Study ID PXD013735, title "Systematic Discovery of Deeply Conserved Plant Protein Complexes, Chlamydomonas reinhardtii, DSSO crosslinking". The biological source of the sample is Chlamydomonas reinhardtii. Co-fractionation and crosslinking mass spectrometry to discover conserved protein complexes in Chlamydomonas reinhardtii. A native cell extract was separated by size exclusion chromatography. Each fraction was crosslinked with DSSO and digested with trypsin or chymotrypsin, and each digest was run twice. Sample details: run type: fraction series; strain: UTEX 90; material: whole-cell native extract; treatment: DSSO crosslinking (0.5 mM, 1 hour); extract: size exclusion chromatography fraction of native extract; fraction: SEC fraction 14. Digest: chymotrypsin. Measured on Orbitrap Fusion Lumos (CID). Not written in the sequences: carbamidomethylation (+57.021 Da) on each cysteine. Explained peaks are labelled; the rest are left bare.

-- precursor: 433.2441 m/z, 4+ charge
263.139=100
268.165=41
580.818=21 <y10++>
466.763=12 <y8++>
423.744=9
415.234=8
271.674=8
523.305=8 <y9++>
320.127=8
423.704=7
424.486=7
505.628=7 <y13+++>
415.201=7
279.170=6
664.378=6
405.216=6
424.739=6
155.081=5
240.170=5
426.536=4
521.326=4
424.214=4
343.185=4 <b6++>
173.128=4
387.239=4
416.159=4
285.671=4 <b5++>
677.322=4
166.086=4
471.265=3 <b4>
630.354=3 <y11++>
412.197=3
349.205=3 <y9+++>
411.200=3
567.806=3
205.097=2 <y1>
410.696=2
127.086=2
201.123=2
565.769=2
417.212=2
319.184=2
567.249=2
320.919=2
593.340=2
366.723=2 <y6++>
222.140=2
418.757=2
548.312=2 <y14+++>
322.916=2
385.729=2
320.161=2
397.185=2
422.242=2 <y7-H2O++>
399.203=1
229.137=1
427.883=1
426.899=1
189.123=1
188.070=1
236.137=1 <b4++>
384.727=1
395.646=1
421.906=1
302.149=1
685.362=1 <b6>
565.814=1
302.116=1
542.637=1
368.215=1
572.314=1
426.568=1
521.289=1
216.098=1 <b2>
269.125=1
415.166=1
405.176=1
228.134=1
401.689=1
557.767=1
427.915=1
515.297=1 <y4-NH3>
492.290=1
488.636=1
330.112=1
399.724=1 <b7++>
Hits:
  SQRVVDLAEVTAKKW	almost certain, 99%
PTMs: none
Formula: C77H128N22O23
Theoretical neutral mass: 1728.9523 Da
Intensity explained: 19%
Backbone bonds with an ion: 8 of 14
From protein: Glyceraldehyde-3-phosphate dehydrogenase A, chloroplastic (GAPA, P50362)
Protein positions: 358-372
Species: Chlamydomonas reinhardtii
Residues the ladder does not order: R3-V4, A8-E9, V10-K14